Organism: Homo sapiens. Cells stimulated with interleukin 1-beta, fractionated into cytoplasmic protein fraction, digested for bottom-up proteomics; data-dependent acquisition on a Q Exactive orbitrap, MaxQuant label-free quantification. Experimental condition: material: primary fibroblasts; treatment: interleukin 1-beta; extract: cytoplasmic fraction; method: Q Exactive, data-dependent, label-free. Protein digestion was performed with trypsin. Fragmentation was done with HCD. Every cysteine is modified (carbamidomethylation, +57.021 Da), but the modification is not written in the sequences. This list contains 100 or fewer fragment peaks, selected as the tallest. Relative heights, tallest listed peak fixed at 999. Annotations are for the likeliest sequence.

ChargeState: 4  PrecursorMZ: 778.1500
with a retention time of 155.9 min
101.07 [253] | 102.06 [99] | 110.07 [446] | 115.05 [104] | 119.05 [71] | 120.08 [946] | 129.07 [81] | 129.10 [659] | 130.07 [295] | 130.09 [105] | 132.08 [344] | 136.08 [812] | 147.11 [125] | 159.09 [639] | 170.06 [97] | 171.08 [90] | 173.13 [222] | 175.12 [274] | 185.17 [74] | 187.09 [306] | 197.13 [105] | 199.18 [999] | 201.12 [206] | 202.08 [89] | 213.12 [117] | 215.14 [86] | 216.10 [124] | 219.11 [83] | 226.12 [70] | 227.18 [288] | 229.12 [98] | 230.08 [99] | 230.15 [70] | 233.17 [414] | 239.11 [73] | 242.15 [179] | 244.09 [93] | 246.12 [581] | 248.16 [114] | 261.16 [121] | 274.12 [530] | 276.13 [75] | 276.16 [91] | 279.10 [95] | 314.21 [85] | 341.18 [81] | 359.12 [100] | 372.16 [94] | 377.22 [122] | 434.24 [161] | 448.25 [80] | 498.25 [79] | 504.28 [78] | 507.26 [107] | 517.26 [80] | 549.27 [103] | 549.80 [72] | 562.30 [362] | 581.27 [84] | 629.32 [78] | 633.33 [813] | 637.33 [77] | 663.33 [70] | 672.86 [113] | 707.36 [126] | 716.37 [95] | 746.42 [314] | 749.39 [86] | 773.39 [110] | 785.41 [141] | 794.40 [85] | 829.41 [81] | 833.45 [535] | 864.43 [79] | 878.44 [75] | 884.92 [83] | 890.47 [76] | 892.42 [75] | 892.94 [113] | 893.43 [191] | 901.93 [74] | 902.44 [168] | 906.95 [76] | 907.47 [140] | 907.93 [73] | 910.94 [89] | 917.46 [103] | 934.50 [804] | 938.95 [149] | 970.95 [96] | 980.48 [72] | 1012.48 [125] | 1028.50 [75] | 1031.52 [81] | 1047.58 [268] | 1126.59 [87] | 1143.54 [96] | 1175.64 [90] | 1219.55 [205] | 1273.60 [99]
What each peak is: 101.07 (Q immonium), 102.06 (E immonium), 110.07 (H immonium), 120.08 (F immonium), 175.12 (y1), 201.12 (a2), 229.12 (b2), 377.22 (y3), 448.25 (y4), 498.25 (b9-H2O²⁺), 504.28 (b4), 507.26 (b9²⁺), 562.30 (y5), 629.32 (b6-NH3), 633.33 (y6), 637.33 (b11²⁺), 672.86 (b12²⁺), 707.36 (b13-H2O²⁺), 716.37 (b13²⁺), 746.42 (y7), 773.39 (b14²⁺), 833.45 (y8), 901.93 (b17-H2O²⁺), 902.44 (b17-NH3²⁺), 910.94 (b17²⁺), 917.46 (y9-NH3), 934.50 (y9), 1031.52 (b19²⁺), 1047.58 (y10), 1126.59 (b10), 1175.64 (y11)
Top hit: LDKFAAEHTIFASNTSSLQITSIANATTR as its M+1 isotope (moderate, 65%) or LDKFAAEHTIFASNTSSLQ[Deamidated]ITSIANATTR (very weak, 15%) or LDKFAAEHTIFASN[Deamidated]TSSLQITSIANATTR (very weak, 5%)
Protein's organism: Homo sapiens
Measured neutral mass: 3108.571 Da (M+1 peak)